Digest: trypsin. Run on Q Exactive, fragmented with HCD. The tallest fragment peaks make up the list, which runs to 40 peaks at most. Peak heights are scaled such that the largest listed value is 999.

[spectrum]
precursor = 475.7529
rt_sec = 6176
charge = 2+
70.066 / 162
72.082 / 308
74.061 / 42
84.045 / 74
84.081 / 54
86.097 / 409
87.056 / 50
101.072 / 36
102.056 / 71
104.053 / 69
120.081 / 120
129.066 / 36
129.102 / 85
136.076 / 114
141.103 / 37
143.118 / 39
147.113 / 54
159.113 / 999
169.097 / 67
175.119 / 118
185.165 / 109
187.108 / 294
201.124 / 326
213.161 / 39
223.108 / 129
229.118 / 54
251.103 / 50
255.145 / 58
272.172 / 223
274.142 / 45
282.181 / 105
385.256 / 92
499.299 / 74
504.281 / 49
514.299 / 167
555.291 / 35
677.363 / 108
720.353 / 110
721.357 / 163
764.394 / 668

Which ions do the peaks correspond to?
- imm(P), 70.07
- imm(V), 72.08
- imm(E-H2O), 84.05
- imm(L/I), 86.10
- imm(E), 102.06
- imm(Y), 136.08
- a2, 159.11
- b2-H2O, 169.10
- y1, 175.12
- b2, 187.11
- int(SY-CO), 223.11
- int(SY), 251.10
- y2-NH3, 255.15
- y2, 272.17
- b3, 274.14
- y3, 385.26
- y4, 514.30
- y5, 677.36
- y6, 764.39

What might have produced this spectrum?
SVSYELPR - 99%